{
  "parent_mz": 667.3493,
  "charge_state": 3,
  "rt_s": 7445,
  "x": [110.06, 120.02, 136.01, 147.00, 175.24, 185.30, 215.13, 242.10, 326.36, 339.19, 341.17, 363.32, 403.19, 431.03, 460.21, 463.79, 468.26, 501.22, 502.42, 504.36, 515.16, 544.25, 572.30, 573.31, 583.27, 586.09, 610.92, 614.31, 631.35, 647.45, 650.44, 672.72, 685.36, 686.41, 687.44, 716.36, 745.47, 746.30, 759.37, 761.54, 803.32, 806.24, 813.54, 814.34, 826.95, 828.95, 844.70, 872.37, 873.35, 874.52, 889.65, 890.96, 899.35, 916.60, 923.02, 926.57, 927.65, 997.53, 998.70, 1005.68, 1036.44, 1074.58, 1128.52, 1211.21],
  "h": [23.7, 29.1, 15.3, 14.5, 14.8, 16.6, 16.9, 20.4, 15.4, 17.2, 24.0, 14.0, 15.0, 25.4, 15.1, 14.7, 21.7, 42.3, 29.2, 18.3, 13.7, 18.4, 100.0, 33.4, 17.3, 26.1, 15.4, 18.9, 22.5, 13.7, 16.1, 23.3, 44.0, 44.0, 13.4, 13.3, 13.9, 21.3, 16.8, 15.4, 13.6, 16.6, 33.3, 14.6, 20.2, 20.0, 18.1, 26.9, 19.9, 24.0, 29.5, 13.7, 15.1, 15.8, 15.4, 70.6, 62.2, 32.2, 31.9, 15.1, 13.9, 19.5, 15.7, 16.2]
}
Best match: LSPDAFIQMALQLAYYR (prob. 0.99)
Mods: none | Elemental formula: C93H142N22O25S | Calculated mass: 1999.0237 Da | Bonds covered: 10 of 16 | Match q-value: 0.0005 | Protein: Carnitine O-acetyltransferase (CRAT, P43155) | Protein positions: 427-443 | Observed mass: 1999.026 Da | Order not shown by the fragments: L1-A5, I7-Q8
Matched peaks:
mz,ion
120.02,immonium F
136.01,immonium Y
175.24,y1
463.79,y7 2+
501.22,y3
572.30,y4
573.31,y4 13C
631.35,b6
685.36,y5
716.36,a7
759.37,y12 2+
813.54,y6
814.34,y6 13C
872.37,b8
926.57,y7
997.53,y8
1074.58,b10
1128.52,y9

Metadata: Sample source (organism): Homo sapiens. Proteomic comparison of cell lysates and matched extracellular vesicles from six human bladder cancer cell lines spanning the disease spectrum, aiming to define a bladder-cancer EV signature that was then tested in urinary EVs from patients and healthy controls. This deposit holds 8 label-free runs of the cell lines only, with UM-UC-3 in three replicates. Digestion was done with trypsin. How were the spectra acquired? On Orbitrap Eclipse, using HCD. Expect fragment mass errors of up to 0.5 m/z.